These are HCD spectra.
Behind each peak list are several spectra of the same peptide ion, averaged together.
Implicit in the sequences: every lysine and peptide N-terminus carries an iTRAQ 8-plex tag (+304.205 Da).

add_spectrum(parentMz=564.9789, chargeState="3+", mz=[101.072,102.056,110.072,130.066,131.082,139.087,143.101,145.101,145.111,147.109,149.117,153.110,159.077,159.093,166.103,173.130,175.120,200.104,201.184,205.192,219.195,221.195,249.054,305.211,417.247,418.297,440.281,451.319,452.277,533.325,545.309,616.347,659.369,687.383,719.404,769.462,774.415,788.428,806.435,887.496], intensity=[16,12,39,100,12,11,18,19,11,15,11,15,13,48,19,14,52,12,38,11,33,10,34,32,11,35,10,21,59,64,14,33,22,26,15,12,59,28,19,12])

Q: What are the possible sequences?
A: IDWSLSAAQLER 99%

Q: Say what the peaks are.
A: 175.120 -> y1, 417.247 -> y3, 545.309 -> y4, 616.347 -> y5, 687.383 -> y6, 774.415 -> y7, 887.496 -> y8, 418.297 -> b1, 533.325 -> b2, 719.404 -> b3, 806.435 -> b4, 788.428 -> b4-18, 131.082 -> SA-28 internal, 159.077 -> SA internal, 200.104 -> AQ internal, 101.072 -> immonium Q, 102.056 -> immonium E, 159.093 -> immonium W, 305.211 -> whole tag

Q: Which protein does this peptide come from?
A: Methionyl-tRNA formyltransferase (fmt, P23882), residues 215 to 226.

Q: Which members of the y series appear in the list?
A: y1, y3, y4, y5, y6, y7 and y8.

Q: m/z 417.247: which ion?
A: Assignment for m/z 417.247: y3, i.e. the last 3 residues (LER), charge 1+.

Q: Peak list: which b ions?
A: b1, b2, b3 and b4.